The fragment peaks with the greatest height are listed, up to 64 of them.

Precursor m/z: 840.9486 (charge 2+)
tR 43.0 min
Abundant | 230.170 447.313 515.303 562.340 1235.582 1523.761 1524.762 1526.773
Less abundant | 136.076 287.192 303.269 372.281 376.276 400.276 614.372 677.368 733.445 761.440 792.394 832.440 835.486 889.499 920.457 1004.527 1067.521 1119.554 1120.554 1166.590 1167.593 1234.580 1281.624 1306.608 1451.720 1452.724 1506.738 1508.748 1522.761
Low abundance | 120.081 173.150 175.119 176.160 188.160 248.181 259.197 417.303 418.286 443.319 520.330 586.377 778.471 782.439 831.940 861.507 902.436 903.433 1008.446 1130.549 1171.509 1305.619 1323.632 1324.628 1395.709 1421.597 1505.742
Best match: (+229.16)-GLDVFQDDDAK(+229.16) (99%)
Molecular formula: C68[13C]8H119N15[15N]2O25
Explained intensity: 75%
Bonds covered: 10 of 10
Species: Mus musculus
Cleavage: one end was not made by the enzyme
Order not shown by the fragments: none
Peak assignments: [(120.081, "imm. F"), (230.170, "whole tag"), (259.197, "a1"), (287.192, "b1"), (372.281, "a2"), (376.276, "y1"), (400.276, "b2"), (447.313, "y2"), (515.303, "b3"), (562.340, "y3"), (586.377, "a4"), (614.372, "b4"), (677.368, "y4"), (733.445, "a5"), (761.440, "b5"), (792.394, "y5"), (831.940, "parent-H2O^2"), (832.440, "parent-NH3^2"), (861.507, "a6"), (889.499, "b6"), (902.436, "y6-H2O"), (903.433, "y6-NH3"), (920.457, "y6"), (1004.527, "b7"), (1067.521, "y7"), (1119.554, "b8"), (1120.554, "b8 M+1"), (1166.590, "y8"), (1167.593, "y8 M+1"), (1234.580, "b9"), (1235.582, "b9 M+1"), (1281.624, "y9"), (1305.619, "b10")]

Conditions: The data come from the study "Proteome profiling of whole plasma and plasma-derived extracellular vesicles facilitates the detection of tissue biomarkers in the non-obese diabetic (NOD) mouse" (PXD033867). organism=Mus musculus. Sample conditions: strain: NOD; fraction: HiRIEF fraction 02. Proteins were subjected to digestion with trypsin. Run on Q Exactive HF, fragmented with HCD.